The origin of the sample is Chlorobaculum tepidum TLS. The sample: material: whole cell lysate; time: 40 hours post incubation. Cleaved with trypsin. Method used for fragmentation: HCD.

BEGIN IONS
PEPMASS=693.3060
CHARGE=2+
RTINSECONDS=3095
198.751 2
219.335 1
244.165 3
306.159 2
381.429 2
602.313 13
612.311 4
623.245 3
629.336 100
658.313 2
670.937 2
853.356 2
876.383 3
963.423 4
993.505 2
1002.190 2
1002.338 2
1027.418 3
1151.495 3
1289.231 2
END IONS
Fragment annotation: y2 +MR = 306.159, y7 = 853.356, y9 +SS = 1027.418, y8-64 = 876.383, y9-64 = 963.423, y11-64 = 1151.495
Peptide matches:
1) VASTSSM[Oxidation]VGEDMR	0.45
2) VASTSSMVGEDM[Oxidation]R	0.45
Protein: Translation initiation factor IF-2 (infB, Q8KFT1) | Location: 37-49 | Observed mass: 1384.597 Da